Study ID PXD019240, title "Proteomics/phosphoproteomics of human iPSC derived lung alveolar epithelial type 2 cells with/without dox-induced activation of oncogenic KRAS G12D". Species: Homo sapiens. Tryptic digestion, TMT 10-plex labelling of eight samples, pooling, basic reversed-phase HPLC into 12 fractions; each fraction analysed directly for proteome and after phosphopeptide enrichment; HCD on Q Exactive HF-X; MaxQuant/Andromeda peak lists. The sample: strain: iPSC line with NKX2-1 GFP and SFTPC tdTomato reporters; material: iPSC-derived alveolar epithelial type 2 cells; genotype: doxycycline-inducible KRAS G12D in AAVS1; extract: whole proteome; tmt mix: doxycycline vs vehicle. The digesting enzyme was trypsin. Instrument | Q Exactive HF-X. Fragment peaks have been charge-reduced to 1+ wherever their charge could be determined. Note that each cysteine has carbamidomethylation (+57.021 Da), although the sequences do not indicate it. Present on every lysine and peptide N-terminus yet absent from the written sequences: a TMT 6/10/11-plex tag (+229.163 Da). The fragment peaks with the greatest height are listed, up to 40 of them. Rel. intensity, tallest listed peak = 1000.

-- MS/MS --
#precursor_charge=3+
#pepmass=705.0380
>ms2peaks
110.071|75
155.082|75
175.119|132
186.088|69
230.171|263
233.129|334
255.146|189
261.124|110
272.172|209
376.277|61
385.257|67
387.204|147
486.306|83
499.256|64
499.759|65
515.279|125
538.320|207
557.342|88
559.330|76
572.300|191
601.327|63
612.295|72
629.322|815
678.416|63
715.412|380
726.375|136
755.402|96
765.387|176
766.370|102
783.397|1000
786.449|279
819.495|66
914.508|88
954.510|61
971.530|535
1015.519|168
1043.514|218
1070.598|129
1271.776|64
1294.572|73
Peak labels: 175.119 is y1 | 272.172 is y2 | 385.257 is y3 | 486.306 is y4 | 557.342 is y5 | 715.412 is y7 | 786.449 is y8 | 914.508 is y9 | 971.530 is y10 | 1070.598 is y11 | 515.279 is b3 | 572.300 is b4 | 629.322 is b5 | 726.375 is b6 | 783.397 is b7 | 1043.514 is b9 | 255.146 is y2-NH3 | 954.510 is y10-NH3 | 612.295 is b5-NH3 | 765.387 is b7-H2O | 766.370 is b7-NH3 | 601.327 is a5 | 755.402 is a7 | 1015.519 is a9 | 155.082 is int(GP) | 186.088 is int(GQ) | 233.129 is int(PY-CO) | 261.124 is int(PY) | 230.171 is whole tag
Plausible peptides:
1) NGNGGPGPYVGQAGTATLPR (0.99)
PTMs: only the fixed ones
Precursor error: +0.3 ppm
Matched intensity: 87%
Backbone bonds with an ion: 15 of 19
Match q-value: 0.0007
Observed mass: 2112.092 Da